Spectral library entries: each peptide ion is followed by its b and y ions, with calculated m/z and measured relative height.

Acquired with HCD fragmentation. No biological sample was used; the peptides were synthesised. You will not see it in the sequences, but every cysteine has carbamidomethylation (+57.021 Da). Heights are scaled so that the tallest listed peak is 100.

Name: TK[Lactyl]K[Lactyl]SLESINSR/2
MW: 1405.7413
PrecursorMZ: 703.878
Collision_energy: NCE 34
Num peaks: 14
175.119 11 y_1
262.151 3 y_2
302.171 31 b_2
376.194 8 y_3
489.278 5 y_4
502.287 19 b_3
553.296 2 y_9++
576.310 26 y_5
589.319 1 b_4
653.354 3 y_10++
705.353 22 y_6
818.437 22 y_7
905.469 92 y_8
1105.585 100 y_9

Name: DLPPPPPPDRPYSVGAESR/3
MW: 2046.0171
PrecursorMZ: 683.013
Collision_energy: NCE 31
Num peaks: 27
175.119 11 y_1
229.118 21 b_2
260.130 1 y_5++
262.151 21 y_2
326.171 7 b_3
353.180 1 y_7++
391.194 2 y_3
423.224 2 b_4
519.252 5 y_5
561.289 9 y_10++
590.311 1 b_11++
618.802 3 y_11++
667.328 8 y_12++
705.353 1 y_7
714.382 1 b_7
715.359 1 b_13++
715.855 26 y_13++
764.381 40 y_14++
764.893 32 b_14++
811.435 1 b_8
812.908 100 y_15++
861.434 80 y_16++
909.960 27 y_17++
965.469 4 y_9
1082.563 1 b_10
1121.570 3 y_10
1430.702 1 y_13

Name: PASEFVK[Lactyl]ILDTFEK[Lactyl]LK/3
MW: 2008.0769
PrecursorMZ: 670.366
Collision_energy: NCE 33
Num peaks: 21
147.113 15 y_1
169.097 11 b_2
256.129 14 b_3
260.197 12 y_2
368.716 3 y_5++
385.172 31 b_4
416.216 34 b_7++
460.313 32 y_3
472.758 3 b_8++
532.240 65 b_5
589.356 32 y_4
631.309 74 b_6
736.424 32 y_5
831.425 72 b_7
837.472 54 y_6
944.509 18 b_8
952.499 100 y_7
1065.583 71 y_8
1172.620 4 b_10
1178.667 31 y_9
1378.783 2 y_10

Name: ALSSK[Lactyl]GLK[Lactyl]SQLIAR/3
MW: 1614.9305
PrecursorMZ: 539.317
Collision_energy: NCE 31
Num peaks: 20
175.119 100 y_1
180.124 1 y_3++
185.128 23 b_2
246.156 14 y_2
272.160 10 b_3
359.193 3 b_4
359.240 37 y_3
444.269 9 y_7++
465.269 1 b_8++
472.324 20 y_4
508.785 2 b_9++
600.383 16 y_5
616.330 7 b_6
629.356 7 b_11++
687.415 69 y_6
729.414 14 b_7
887.531 12 y_7
1057.636 10 y_9
1144.621 1 b_10
1257.753 3 y_10

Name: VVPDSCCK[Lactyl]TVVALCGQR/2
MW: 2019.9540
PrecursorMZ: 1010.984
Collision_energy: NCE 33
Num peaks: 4
175.119 78 y_1
199.144 45 b_2
303.178 8 y_2
360.199 100 y_3